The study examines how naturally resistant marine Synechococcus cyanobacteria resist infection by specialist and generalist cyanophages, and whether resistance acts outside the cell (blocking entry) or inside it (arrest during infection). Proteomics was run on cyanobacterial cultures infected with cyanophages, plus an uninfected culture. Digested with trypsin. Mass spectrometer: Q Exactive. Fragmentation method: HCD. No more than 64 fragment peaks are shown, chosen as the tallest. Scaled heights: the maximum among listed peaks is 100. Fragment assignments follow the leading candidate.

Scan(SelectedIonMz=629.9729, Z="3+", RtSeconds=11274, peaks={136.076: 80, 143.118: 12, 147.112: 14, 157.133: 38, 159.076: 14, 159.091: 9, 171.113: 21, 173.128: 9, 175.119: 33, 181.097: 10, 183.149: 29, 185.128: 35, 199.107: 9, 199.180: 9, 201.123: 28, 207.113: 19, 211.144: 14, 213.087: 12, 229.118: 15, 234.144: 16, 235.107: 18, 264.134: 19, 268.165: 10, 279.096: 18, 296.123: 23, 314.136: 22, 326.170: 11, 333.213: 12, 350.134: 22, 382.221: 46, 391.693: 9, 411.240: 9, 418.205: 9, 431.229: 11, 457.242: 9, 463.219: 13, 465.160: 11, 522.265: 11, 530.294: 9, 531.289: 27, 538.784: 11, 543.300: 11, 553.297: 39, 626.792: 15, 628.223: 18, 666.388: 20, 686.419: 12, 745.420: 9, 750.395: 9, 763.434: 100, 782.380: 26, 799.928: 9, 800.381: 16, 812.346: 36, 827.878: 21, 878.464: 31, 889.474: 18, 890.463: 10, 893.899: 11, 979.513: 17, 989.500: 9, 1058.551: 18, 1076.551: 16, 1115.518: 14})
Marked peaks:
mz,ion
147.112,y1 +K
234.144,y2 +S
333.213,y3 +V
553.297,y5 +GY
666.388,y6 +L
763.434,y7 +P
382.221,y7(2+)
878.464,y8 +D
979.513,y9 +T
1076.551,y10 +P
538.784,y10(2+)
185.128,b2 +LA
463.219,b4 +YD
812.346,b7 +SFD
745.420,y7-H2O
1058.551,y10-H2O
157.133,a2
143.118,int LG-CO
171.113,int LG
181.097,int PT-H2O
183.149,int PL-CO
199.107,int PT
207.113,int AY-CO
211.144,int PL
213.087,int DP
235.107,int AY
268.165,int PLG
279.096,int YD
296.123,int DPT-H2O
314.136,int DPT
326.170,int DPL
350.134,int AYD
431.229,int PLGY
465.160,int DSFD
530.294,int PLGYV
136.076,imm(Y)
Assignment: LAYDSFDPTDPLGYVSK
ID confidence: high
Modifications: none
Elemental formula: C87H126N18O29
Monoisotopic mass: 1886.8938 Da
Explained intensity: 67%
Bonds covered: 11 of 16
Residues the ladder does not order: L1-A2, Y3-D4, S5-D7, G13-Y14